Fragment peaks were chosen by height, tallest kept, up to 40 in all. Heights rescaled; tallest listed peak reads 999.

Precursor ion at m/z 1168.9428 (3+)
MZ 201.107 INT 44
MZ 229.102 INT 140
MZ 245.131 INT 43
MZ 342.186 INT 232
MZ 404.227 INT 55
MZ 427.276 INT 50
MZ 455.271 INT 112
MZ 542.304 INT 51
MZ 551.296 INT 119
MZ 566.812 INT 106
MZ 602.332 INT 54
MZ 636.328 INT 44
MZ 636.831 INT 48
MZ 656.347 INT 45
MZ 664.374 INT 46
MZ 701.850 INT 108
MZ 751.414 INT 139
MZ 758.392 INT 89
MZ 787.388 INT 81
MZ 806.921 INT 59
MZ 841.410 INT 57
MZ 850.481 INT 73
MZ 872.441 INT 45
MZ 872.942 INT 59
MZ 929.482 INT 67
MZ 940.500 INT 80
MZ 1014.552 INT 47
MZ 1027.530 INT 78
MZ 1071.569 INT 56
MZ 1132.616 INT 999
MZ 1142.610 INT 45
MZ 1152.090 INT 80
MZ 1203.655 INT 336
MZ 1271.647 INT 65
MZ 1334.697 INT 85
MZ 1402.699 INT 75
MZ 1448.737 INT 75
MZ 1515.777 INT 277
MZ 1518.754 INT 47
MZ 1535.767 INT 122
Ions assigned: PM-28 internal (201.11), PM internal (229.10), b2 (245.13), MIP internal (342.19), y4 (404.23), IPML internal (455.27), PMLIS internal (542.30), y5 (551.30), y11^2 (566.81), y12^2 (602.33), b12^2 (636.33), b12^2+i (636.83), PMLISN internal (656.35), y6 (664.37), b13^2 (701.85), y7 (751.41), b14^2 (758.39), b15^2 (806.92), y8 (850.48), b16^2 (872.44), b16^2+i (872.94), b9 (940.50), b10 (1027.53), y11 (1132.62), y12 (1203.66), b12 (1271.65), y13 (1334.70), b13 (1402.70), y14 (1448.74), b14 (1515.78), y15-17 (1518.75), y15 (1535.77)
Rank 1: LMEAGPNKVSPFMIPMLISNMAPGQVSIFTGAR (99%)
Elemental formula: C156H254N40O43S4
Theoretical neutral mass: 3503.7801 Da
Precursor mass error: +7.5 ppm
Share of listed intensity explained: 89%
Protein match: 3-oxoacyl-[acyl-carrier-protein] synthase 2 (fabF, Q72CS9)
Measured neutral mass: 3503.807 Da

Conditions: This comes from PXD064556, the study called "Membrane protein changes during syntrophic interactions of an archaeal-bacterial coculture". Organisms in this study: Nitratidesulfovibrio vulgaris str. Hildenborough and Methanococcus maripaludis S2. The sample was digested using trypsin. Fragment spectra were generated by HCD and measured on Orbitrap Exploris 480.